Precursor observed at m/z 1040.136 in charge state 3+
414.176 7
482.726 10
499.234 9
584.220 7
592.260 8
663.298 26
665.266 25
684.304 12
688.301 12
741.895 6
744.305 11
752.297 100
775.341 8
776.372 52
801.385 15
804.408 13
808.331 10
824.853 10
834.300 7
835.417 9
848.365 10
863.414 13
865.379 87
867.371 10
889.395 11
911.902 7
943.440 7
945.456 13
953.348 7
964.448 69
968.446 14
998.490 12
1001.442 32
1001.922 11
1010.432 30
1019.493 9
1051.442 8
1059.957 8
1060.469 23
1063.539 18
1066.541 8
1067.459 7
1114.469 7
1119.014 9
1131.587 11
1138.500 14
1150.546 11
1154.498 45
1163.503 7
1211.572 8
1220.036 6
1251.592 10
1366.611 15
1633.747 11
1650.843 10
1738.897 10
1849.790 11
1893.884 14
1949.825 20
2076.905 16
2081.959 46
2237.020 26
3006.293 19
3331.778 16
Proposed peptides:
* MFFDAELSQMQTHVSDTSVVLSM[Oxidation]DNNR | 0.90
PTMs: oxidation on M23; Theoretical neutral mass: 3117.3842 Da; Intensity explained: 34%; Bond coverage: 7 of 26; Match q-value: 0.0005; Measured neutral mass: 3117.386 Da
Annotation:
414.176 7 ?
482.726 10 y8 2+
499.234 9 ?
584.220 7 ?
592.260 8 ?
663.298 26 ?
665.266 25 y5
684.304 12 ?
688.301 12 y6-CH4SO
741.895 6 ?
744.305 11 ?
752.297 100 y6
775.341 8 ?
776.372 52 ?
801.385 15 y7-CH4SO
804.408 13 ?
808.331 10 ?
824.853 10 b14-NH3 2+
834.300 7 ?
835.417 9 ?
848.365 10 ?
863.414 13 ?
865.379 87 y7
867.371 10 ?
889.395 11 ?
911.902 7 ?
943.440 7 ?
945.456 13 ?
953.348 7 ?
964.448 69 y8
968.446 14 ?
998.490 12 ?
1001.442 32 ?
1001.922 11 ?
1010.432 30 ?
1019.493 9 ?
1051.442 8 b9-H2O
1059.957 8 ?
1060.469 23 ?
1063.539 18 ?
1066.541 8 ?
1067.459 7 ?
1114.469 7 ?
1119.014 9 ?
1131.587 11 ?
1138.500 14 ?
1150.546 11 y10
1154.498 45 ?
1163.503 7 ?
1211.572 8 ?
1220.036 6 ?
1251.592 10 y11
1366.611 15 y12
1633.747 11 ?
1650.843 10 ?
1738.897 10 ?
1849.790 11 b16-H2O
1893.884 14 ?
1949.825 20 ?
2076.905 16 ?
2081.959 46 ?
2237.020 26 ?
3006.293 19 ?
3331.778 16 ?

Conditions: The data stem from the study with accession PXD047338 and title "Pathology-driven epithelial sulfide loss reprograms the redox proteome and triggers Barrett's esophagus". The sample under study is from Homo sapiens. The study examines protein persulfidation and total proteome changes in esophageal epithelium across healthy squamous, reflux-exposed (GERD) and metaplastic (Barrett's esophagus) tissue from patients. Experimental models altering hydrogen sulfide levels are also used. Experimental condition: material: esophageal biopsy. The digesting enzyme was trypsin. What were the spectra measured on? timsTOF Pro 2.